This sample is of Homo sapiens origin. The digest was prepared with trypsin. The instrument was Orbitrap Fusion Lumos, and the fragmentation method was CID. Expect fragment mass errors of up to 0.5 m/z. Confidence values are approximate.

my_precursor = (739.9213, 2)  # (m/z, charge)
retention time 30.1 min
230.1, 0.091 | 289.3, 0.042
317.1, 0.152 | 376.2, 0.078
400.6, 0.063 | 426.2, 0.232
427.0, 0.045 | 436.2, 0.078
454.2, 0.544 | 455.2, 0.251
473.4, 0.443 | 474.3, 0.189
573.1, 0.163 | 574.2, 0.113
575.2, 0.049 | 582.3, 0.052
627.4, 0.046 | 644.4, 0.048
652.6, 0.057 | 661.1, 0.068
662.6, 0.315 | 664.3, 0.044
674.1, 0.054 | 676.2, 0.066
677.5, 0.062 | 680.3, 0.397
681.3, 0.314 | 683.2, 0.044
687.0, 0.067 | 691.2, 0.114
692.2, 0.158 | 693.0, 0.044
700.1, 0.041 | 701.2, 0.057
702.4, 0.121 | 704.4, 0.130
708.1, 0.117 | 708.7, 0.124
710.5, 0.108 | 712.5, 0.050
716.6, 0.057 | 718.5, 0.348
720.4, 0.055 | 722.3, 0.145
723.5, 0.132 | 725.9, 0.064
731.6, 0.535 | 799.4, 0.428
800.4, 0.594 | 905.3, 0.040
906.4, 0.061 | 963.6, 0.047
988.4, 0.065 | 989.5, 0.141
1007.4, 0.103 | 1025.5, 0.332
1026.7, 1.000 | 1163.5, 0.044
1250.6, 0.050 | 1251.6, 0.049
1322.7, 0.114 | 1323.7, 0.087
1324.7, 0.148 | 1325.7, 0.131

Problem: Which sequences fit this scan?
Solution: (+229.16)-SHPEPQTPK(+229.16) - 99%

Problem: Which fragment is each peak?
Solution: 376.2 [y1] | 473.4 [y2] | 702.4 [y4] | 799.4 [y5] | 1025.5 [y7] | 317.1 [b1] | 454.2 [b2] | 680.3 [b4] | 905.3 [b6] | 1007.4 [y7-H2O] | 436.2 [b2-H2O] | 988.4 [b7-H2O] | 989.5 [b7-NH3] | 289.3 [a1] | 426.2 [a2] | 474.3 [y2 iso1]

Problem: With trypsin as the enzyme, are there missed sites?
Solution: No site was missed.